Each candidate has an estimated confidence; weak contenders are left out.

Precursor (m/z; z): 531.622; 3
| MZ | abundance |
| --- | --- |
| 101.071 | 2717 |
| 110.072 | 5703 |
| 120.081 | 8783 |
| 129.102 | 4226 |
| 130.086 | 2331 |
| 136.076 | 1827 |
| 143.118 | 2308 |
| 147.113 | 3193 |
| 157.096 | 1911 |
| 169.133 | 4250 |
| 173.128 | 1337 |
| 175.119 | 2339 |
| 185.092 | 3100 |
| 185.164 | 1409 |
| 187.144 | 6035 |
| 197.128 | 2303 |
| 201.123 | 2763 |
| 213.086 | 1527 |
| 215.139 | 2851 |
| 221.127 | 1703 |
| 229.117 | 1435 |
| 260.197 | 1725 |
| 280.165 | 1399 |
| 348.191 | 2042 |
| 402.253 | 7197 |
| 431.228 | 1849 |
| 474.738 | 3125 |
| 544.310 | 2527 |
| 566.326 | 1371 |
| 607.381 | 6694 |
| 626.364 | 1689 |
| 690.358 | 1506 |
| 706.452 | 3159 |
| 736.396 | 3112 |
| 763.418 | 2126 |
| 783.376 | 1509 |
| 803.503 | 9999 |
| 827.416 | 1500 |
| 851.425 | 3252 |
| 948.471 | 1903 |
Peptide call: TLQSSDSAPVSFLLK - almost certain, 99%
Modified residues: none
Molecular formula: C71H117N17O24
Matched intensity: 56%
Cleavages seen: 7 of 14
Source protein: Dimethylaniline monooxygenase [N-oxide-forming] 2 (Fmo2, Q8K2I3)
Protein positions: 503-517
Neutral mass: 1591.844 Da
Peak identities:
y7: 803.503
immonium F: 120.081
y7++: 402.253
y5: 607.381
y3++: 187.144
y1-H2O: 129.102
y1: 147.113
y6: 706.452
b2: 215.139
immonium Q: 101.071
int. PVSFL: 544.310
y1-NH3: 130.086
b2-H2O: 197.128
int. SFL: 348.191
int. PVSF: 431.228
y2: 260.197

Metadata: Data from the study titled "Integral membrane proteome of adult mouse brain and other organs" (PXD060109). The biological material was derived from Mus musculus. Sample details: genotype: wild type; material: lung; extract: integral membrane fraction (carbonate-extracted); time: adult. Proteins were subjected to digestion with trypsin.